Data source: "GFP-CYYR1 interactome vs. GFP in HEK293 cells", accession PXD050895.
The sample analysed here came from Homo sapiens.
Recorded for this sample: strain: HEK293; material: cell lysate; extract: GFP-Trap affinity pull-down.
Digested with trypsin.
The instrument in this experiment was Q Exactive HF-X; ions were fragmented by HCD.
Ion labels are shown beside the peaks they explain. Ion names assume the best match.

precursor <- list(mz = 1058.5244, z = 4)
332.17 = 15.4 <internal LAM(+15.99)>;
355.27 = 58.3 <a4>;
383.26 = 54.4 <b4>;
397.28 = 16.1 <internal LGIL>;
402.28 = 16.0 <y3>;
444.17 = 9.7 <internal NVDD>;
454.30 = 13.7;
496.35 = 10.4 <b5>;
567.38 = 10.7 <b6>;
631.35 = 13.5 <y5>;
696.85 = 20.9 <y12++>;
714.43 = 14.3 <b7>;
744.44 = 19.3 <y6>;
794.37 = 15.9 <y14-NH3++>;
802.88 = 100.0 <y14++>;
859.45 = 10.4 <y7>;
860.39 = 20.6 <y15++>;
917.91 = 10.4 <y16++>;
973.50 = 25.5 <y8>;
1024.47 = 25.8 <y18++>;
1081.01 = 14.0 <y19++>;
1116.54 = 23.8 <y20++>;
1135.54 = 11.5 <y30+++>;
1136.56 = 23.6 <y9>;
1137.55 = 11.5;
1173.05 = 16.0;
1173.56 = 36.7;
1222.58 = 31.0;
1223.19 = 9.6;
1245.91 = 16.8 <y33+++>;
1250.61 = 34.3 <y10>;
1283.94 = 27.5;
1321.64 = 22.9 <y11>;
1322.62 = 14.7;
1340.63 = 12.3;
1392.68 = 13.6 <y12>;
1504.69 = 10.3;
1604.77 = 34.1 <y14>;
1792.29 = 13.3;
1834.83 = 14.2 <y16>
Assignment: VLGILAM(+15.99)IDEGETDWKVIAINVDDPDAANYNDINDVKR - confident, 99%
Chemical formula: C184H292N48O64S; Theoretical neutral mass: 4230.0791 Da; Precursor error: -2.5 ppm; Source protein: Inorganic pyrophosphatase (PPA1, Q15181); Residues: 140-177; Species: Homo sapiens; Measured neutral mass: 4230.068 Da; Residues whose order the peaks leave open: V1-I4, D9-I18, N21-V22, P25-D26, N34-D35, V36-R38